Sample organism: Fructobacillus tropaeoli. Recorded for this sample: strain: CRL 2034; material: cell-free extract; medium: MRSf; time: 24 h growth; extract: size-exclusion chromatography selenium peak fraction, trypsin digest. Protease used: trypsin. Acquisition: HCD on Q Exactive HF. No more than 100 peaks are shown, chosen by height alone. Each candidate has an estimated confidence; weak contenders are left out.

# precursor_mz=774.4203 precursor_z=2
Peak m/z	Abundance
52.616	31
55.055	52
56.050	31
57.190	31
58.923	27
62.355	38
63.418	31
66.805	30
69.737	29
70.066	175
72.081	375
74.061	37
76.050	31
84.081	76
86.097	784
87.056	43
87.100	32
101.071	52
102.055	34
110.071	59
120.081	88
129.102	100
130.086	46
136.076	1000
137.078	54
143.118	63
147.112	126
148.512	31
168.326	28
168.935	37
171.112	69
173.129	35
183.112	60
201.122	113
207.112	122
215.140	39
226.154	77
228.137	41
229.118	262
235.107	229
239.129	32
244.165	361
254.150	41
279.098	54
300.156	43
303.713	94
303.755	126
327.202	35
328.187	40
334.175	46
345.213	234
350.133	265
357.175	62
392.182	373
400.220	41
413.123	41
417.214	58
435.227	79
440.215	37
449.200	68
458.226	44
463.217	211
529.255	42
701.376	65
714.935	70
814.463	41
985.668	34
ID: LDYAVTALNELTPK 99%
Molecular formula: C70H114N16O23
Calculated monoisotopic mass: 1546.8243 Da
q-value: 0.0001
Protein: Lipid II isoglutaminyl synthase (glutamine-hydrolyzing) subunit MurT (murT, A0ABN9YR57)
Location: 245-258
Protein's organism: Fructobacillus tropaeoli
Precursor neutral mass: 1546.826 Da
Fragment ions:
70.066  immonium P
72.081  immonium V
74.061  immonium T
84.081  immonium K-NH3
86.097  immonium L/I
87.056  immonium N
87.100  immonium L/I M+1
102.055  immonium E
129.102  y1-H2O
130.086  y1-NH3
136.076  immonium Y
137.078  immonium Y M+1
143.118  int. AV-CO
147.112  y1
171.112  int. AV
201.122  a2
207.112  int. YA-CO
215.140  int. LT
226.154  y2-H2O
229.118  b2
235.107  int. YA
244.165  y2
279.098  int. DY
327.202  y3-H2O
328.187  y3-NH3
334.175  int. YAV
345.213  y3
350.133  int. DYA
357.175  int. LNE
392.182  b3
400.220  int. TALN
449.200  int. DYAV
458.226  int. NELT
463.217  b4
701.376  y6
814.463  y7